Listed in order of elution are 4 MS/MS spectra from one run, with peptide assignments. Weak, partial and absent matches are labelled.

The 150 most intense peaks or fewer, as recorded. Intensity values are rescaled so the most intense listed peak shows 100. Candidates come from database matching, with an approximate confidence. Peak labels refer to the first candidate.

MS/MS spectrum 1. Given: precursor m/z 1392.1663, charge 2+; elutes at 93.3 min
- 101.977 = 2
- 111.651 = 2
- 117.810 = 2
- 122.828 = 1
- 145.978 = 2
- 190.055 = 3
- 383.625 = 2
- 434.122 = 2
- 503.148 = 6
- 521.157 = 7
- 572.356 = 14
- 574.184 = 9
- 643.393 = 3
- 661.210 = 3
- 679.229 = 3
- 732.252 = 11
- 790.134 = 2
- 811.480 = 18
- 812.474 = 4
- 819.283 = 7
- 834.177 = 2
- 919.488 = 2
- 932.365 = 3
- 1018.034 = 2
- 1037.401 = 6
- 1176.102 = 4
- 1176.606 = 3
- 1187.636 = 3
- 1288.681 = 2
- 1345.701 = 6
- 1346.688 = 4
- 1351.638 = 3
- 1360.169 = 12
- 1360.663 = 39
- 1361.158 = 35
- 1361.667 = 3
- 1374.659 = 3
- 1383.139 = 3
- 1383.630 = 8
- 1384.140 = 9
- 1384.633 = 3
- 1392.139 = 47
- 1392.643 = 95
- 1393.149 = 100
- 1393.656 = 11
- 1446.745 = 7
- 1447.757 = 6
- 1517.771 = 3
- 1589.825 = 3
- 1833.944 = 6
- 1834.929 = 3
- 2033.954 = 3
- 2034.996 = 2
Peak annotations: 572.356 is y5+; 643.393 is y6+ +A; 811.480 is y8+ +PA; 1187.636 is y12+; 1288.681 is y13+ +T; 1345.701 is y14+ +G; 1446.745 is y15+ +T; 1517.771 is y16+ +A; 1833.944 is y20+; 190.055 is b1+ +[Acetyl]-M[Oxidation]; 434.122 is b3+ +ED; 521.157 is b4+ +S; 679.229 is b6+ +AS; 1037.401 is b10+; 503.148 is b4-H2O+; 574.184 is b5-H2O+; 661.210 is b6-H2O+; 732.252 is b7-H2O+; 819.283 is b8-H2O+; 932.365 is b9-H2O+; 1383.139 is precursor-H2O++; 1383.630 is precursor-NH3++; 1384.140 is precursor-NH3++ 13C; 1384.633 is precursor-NH3++ 13C2; 1447.757 is y15+ 13C
Peptide: [Acetyl]-M[Oxidation]EDSASASLSSAAATGTSTSTPAAPTARK 0.99
Modifications: acetylation on the N-terminus and oxidation on M1
Chemical formula: C111H187N33O48S
Intensity explained: 28%
Backbone bonds with an ion: 14 of 28

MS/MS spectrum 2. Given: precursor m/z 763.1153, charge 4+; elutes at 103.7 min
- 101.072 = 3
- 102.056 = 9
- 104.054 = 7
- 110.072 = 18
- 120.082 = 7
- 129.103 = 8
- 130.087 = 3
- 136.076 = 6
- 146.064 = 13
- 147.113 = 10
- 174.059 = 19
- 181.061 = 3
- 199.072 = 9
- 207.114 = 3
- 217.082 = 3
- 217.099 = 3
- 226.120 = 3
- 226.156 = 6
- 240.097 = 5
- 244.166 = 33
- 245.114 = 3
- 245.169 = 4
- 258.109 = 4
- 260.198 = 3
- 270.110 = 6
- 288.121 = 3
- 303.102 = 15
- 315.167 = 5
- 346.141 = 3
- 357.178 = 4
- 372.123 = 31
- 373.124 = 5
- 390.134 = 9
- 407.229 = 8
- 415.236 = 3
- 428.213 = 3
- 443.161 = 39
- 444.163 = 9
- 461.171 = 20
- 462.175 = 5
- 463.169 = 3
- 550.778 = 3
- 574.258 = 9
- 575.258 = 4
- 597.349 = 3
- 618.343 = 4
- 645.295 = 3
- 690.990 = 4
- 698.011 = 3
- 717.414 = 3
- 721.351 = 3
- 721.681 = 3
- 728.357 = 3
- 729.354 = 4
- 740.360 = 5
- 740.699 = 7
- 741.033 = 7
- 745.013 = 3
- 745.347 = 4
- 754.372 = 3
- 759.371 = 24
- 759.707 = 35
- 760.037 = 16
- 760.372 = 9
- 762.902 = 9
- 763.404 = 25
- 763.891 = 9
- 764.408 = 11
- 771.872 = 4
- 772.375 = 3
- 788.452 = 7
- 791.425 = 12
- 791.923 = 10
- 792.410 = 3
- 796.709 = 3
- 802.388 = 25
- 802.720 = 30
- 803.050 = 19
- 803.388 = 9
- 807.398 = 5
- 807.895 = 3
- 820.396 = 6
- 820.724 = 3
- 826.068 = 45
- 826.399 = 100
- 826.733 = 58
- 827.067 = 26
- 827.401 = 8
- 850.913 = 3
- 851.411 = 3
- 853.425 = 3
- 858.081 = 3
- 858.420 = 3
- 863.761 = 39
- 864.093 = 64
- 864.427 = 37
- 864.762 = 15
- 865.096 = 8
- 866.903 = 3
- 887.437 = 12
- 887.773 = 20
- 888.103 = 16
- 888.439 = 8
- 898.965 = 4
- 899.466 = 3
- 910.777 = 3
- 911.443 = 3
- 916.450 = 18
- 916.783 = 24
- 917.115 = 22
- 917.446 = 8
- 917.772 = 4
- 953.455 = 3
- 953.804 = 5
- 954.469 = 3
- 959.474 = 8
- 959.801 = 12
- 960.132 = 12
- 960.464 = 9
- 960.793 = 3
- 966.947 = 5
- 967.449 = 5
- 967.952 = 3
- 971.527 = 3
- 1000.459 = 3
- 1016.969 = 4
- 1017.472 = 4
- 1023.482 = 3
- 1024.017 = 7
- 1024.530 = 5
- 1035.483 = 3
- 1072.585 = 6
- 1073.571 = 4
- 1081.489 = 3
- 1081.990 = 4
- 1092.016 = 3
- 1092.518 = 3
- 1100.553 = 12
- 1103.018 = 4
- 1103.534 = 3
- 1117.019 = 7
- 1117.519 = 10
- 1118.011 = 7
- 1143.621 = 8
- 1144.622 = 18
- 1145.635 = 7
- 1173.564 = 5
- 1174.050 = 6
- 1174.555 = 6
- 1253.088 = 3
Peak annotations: 147.113 is y1+ +K; 244.166 is y2+ +P; 407.229 is y3+ +Y; 728.357 is y15++; 771.872 is y16++ +S; 807.398 is y17++ +A; 850.913 is y18++ +S; 721.351 is y22+++; 740.360 is y23+++ +G; 759.371 is y24+++ +G; 802.388 is y25+++ +E; 826.068 is y26+++ +A; 863.761 is y27+++ +I; 887.437 is y28+++ +A; 916.450 is y29+++ +S; 959.474 is y30+++ +E; 174.059 is b1+ +[Acetyl]-M; 303.102 is b2+ +E; 390.134 is b3+ +S; 461.171 is b4+ +A; 574.258 is b5+ +I; 645.295 is b6+ +A; 129.103 is y1-H2O+; 130.087 is y1-NH3+; 226.156 is y2-H2O+; 372.123 is b3-H2O+; 443.161 is b4-H2O+; 146.064 is a1+; 199.072 is int(ES-H2O); 217.082 is int(ES); 226.120 is int(PQ); 240.097 is int(AEG-H2O); 258.109 is int(AEG); 270.110 is int(ESA-H2O); 288.121 is int(ESA); 101.072 is Q immonium; 102.056 is E immonium; 104.054 is M immonium; 110.072 is H immonium; 120.082 is F immonium; 136.076 is Y immonium; 245.169 is y2+ 13C; 373.124 is b3-H2O+ 13C; 444.163 is b4-H2O+ 13C; 462.175 is b4+ 13C; 575.258 is b5+ 13C; 721.681 is y22+++ 13C; 740.699 is y23+++ 13C; 741.033 is y23+++ 13C2; 759.707 is y24+++ 13C; 760.037 is y24+++ 13C2; 760.372 is y24+++ 13C3; 772.375 is y16++ 13C; 802.720 is y25+++ 13C; 803.050 is y25+++ 13C2; 803.388 is y25+++ 13C3; 807.895 is y17++ 13C; 826.399 is y26+++ 13C; 826.733 is y26+++ 13C2; 827.067 is y26+++ 13C3; 851.411 is y18++ 13C; 864.093 is y27+++ 13C; 864.427 is y27+++ 13C2; 864.762 is y27+++ 13C3; 887.773 is y28+++ 13C; 888.103 is y28+++ 13C2; 888.439 is y28+++ 13C3; 916.783 is y29+++ 13C; 917.115 is y29+++ 13C2; 917.446 is y29+++ 13C3; 959.801 is y30+++ 13C; 960.132 is y30+++ 13C2; 960.464 is y30+++ 13C3
Peptide: [Acetyl]-MESAIAEGGASRFSASSGGGGSRGAPQHYPK 0.99
Modifications: acetylation on the N-terminus
Chemical formula: C127H197N41O45S
Intensity explained: 74%
Backbone bonds with an ion: 16 of 30

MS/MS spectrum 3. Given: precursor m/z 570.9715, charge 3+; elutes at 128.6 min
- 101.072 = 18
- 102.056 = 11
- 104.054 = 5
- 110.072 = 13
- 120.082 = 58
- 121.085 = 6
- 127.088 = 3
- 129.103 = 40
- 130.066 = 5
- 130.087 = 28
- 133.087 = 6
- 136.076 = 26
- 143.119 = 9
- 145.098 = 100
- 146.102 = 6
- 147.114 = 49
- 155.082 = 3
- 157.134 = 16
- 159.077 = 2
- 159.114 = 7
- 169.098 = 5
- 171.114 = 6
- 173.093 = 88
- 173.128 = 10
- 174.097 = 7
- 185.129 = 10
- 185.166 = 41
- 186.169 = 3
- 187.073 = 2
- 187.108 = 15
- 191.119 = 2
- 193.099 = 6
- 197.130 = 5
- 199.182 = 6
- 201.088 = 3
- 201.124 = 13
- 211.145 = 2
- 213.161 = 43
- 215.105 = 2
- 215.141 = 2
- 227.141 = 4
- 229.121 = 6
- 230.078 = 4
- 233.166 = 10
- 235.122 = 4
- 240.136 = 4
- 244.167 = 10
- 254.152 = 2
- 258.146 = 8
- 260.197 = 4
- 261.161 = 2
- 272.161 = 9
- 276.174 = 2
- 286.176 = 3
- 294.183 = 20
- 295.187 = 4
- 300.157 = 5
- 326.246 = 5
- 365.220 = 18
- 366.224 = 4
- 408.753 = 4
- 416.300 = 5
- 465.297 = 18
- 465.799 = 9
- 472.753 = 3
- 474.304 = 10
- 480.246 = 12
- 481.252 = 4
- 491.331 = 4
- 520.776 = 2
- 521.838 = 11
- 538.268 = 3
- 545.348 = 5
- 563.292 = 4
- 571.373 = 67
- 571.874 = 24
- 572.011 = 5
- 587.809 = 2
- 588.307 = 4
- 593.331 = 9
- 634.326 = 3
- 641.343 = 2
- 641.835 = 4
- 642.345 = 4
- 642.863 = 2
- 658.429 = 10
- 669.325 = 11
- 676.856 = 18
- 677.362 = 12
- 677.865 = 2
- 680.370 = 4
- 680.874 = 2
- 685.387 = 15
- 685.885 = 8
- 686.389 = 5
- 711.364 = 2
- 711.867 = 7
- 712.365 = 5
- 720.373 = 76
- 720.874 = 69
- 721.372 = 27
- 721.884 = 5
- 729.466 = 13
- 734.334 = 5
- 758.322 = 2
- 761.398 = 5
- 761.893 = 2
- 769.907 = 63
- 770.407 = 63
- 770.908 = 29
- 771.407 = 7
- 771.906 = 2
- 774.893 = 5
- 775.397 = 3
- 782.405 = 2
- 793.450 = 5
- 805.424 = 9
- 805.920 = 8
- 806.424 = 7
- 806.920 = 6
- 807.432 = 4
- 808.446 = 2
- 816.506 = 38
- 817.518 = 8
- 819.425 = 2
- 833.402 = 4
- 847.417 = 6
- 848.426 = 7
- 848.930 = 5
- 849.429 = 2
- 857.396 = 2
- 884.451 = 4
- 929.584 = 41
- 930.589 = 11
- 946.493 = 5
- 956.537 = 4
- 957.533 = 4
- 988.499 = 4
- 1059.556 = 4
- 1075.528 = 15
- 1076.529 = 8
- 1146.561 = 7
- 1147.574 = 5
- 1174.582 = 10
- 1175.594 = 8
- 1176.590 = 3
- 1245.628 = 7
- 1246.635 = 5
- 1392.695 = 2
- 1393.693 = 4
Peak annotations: 147.114 is y1+ +K; 294.183 is y2+ +F; 365.220 is y3+ +A; 480.246 is y4+ +D; 593.331 is y5+ +I; 793.450 is y7+ +SI; 641.343 is y11++; 676.856 is y12++ +A; 720.373 is y13++ +S; 769.907 is y14++ +V; 805.424 is y15++ +A; 173.093 is b2+ +TA; 272.161 is b3+ +V; 129.103 is y1-H2O+; 130.087 is y1-NH3+; 276.174 is y2-H2O+; 711.364 is y13-H2O++; 761.398 is y14-NH3++; 155.082 is b2-H2O+; 254.152 is b3-H2O+; 145.098 is a2+; 244.167 is a3+; 143.119 is int(AV-CO); 159.077 is int(SA); 159.114 is int(VS-CO); 169.098 is int(VS-H2O); 171.114 is int(AV); 173.128 is int(SI-CO); 187.073 is int(DA); 187.108 is int(VS); 201.124 is int(SI); 229.121 is int(ID); 240.136 is int(AVS-H2O); 258.146 is int(AVS); 300.157 is int(IDA); 104.054 is M immonium; 120.082 is F immonium; 121.085 is F immonium 13C; 146.102 is a2+ 13C; 174.097 is b2+ 13C; 295.187 is y2+ 13C; 366.224 is y3+ 13C; 481.252 is y4+ 13C; 677.362 is y12++ 13C; 677.865 is y12++ 13C2; 720.874 is y13++ 13C; 721.372 is y13++ 13C2; 761.893 is y14-NH3++ 13C; 770.407 is y14++ 13C; 770.908 is y14++ 13C2; 771.407 is y14++ 13C3; 805.920 is y15++ 13C; 806.424 is y15++ 13C2; 806.920 is y15++ 13C3
Peptide: TAVSASRNMSIIDAFK 0.99
Modifications: none
Chemical formula: C73H123N21O24S
Intensity explained: 56%
Backbone bonds with an ion: 11 of 15

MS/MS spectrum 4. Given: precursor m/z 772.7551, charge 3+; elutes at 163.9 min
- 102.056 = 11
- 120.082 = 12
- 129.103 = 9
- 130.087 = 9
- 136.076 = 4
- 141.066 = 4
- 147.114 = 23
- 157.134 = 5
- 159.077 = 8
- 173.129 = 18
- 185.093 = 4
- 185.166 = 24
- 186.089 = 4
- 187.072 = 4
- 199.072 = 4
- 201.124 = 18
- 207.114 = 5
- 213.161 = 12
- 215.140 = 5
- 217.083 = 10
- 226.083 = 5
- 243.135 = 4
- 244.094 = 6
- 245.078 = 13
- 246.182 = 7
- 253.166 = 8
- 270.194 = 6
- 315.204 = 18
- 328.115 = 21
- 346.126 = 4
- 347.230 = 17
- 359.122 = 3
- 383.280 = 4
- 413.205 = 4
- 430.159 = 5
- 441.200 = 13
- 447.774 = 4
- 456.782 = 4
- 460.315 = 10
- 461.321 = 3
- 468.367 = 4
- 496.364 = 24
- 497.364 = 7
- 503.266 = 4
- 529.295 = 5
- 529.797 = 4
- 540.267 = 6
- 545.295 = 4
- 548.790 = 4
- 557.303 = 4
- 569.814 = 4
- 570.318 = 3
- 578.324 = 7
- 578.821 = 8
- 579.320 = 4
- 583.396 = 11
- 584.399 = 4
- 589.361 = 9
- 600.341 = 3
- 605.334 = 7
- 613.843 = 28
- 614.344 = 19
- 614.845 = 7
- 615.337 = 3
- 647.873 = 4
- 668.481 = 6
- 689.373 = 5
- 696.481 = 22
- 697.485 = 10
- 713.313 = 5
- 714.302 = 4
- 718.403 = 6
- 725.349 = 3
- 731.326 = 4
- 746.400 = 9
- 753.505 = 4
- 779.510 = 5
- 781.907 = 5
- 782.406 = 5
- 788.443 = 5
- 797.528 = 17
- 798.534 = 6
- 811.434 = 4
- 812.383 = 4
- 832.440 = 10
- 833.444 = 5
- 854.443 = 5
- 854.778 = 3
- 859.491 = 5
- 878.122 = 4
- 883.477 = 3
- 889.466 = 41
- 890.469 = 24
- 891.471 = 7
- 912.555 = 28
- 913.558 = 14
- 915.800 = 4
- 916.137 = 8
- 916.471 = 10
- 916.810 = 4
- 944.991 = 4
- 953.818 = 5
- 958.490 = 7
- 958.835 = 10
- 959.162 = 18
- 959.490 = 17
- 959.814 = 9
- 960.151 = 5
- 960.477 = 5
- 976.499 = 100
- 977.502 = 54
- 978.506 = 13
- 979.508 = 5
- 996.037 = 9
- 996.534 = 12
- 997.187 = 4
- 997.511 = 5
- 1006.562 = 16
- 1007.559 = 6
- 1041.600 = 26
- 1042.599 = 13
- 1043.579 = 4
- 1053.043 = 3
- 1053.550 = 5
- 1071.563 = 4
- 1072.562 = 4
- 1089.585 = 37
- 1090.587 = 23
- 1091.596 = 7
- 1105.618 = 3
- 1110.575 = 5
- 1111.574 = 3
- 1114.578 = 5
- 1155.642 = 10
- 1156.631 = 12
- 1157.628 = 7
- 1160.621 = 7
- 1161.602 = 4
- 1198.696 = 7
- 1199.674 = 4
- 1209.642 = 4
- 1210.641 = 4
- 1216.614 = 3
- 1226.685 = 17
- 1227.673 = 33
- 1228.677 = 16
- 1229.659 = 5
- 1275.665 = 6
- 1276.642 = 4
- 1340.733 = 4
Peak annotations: 147.114 is y1+ +K; 246.182 is y2+ +V; 347.230 is y3+ +T; 460.315 is y4+ +L; 589.361 is y5+ +E; 718.403 is y6+ +E; 832.440 is y7+ +N; 889.466 is y8+ +G; 976.499 is y9+ +S; 1089.585 is y10+ +L; 545.295 is y10++; 1160.621 is y11+ +A; 270.194 is b2+ +IR; 383.280 is b3+ +L; 496.364 is b4+ +I; 583.396 is b5+ +S; 696.481 is b6+ +L; 797.528 is b7+ +T; 912.555 is b8+ +D; 456.782 is b8++; 1041.600 is b9+ +E; 1155.642 is b10+ +N; 578.324 is b10++; 1226.685 is b11+ +A; 613.843 is b11++; 129.103 is y1-H2O+; 130.087 is y1-NH3+; 958.490 is y9-H2O+; 1071.563 is y10-H2O+; 253.166 is b2-NH3+; 779.510 is b7-H2O+; 447.774 is b8-H2O++; 569.814 is b10-NH3++; 605.334 is b11-NH3++; 468.367 is a4+; 668.481 is a6+; 173.129 is int(IS-CO); 186.089 is int(NA); 199.072 is int(TD-H2O); 201.124 is int(IS); 215.140 is int(LT); 217.083 is int(TD); 226.083 is int(EN-H2O); 243.135 is int(EL); 244.094 is int(EN); 245.078 is int(DE); 328.115 is int(TDE-H2O); 346.126 is int(TDE); 359.122 is int(DEN); 430.159 is int(DENA); 102.056 is E immonium; 461.321 is y4+ 13C; 497.364 is b4+ 13C; 570.318 is b10-NH3++ 13C; 578.821 is b10++ 13C; 579.320 is b10++ 13C2; 584.399 is b5+ 13C; 614.344 is b11++ 13C; 614.845 is b11++ 13C2; 697.485 is b6+ 13C; 798.534 is b7+ 13C; 833.444 is y7+ 13C; 890.469 is y8+ 13C; 891.471 is y8+ 13C2; 913.558 is b8+ 13C; 959.490 is y9-H2O+ 13C; 977.502 is y9+ 13C; 978.506 is y9+ 13C2; 979.508 is y9+ 13C3; 1042.599 is b9+ 13C; 1072.562 is y10-H2O+ 13C; 1090.587 is y10+ 13C; 1091.596 is y10+ 13C2
Peptide: IRLISLTDENALSGNEELTVK with an M+1 precursor 0.75; alternatively IRLISLTDEN[Deamidated]ALSGNEELTVK 0.10

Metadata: Species sampled: Homo sapiens. The sample: method: Q Exactive, LC-MS/MS. Proteins were digested with trypsin. Precursor fragmentation: HCD.